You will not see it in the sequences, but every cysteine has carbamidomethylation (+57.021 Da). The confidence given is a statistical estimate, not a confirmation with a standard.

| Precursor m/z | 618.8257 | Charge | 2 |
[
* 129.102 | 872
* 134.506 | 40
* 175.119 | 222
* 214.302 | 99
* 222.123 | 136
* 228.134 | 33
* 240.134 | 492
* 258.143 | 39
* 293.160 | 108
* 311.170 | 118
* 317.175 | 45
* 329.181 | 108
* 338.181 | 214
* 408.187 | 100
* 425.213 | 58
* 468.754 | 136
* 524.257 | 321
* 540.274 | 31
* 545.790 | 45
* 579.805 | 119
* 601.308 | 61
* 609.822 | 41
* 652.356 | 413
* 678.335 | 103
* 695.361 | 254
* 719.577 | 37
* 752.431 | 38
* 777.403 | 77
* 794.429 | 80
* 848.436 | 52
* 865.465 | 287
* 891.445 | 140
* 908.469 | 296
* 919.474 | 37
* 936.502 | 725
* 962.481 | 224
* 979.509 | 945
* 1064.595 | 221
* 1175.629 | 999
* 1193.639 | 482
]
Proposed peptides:
1. EKANVK(carb)WYR	good
Modified residues: carbamylation on K6
Monoisotopic mass: 1235.6411 Da
Mass error: -3.4 ppm
Intensity explained: 43%
Cleavages seen: 7 of 8
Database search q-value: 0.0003
Source protein: Titin (Ttn, A2ASS6)
Position in protein: 14638-14646
Species: Mus musculus
Observed mass: 1235.637 Da
Fragment annotation: y1 = 175.119, y2 = 338.181, y3 = 524.257, y4 = 695.361, y5 = 794.429, y6 = 908.469, y7 = 979.509, b2 = 258.143, b3 = 329.181, y4-NH3 = 678.335, y5-NH3 = 777.403, y6-NH3 = 891.445, y7-NH3 = 962.481, y8-NH3²⁺ = 545.790, b2-H2O = 240.134, b3-H2O = 311.170, b4-H2O = 425.213, parent-H2O²⁺ = 609.822

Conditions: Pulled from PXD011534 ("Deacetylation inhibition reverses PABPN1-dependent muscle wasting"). Taxon: Mus musculus. Conditions of this sample: genotype: PABPN1 knockdown (shRNA); extract: acetyl-lysine peptide enrichment. The proteins underwent trypsin digestion. Source instrument: Q Exactive.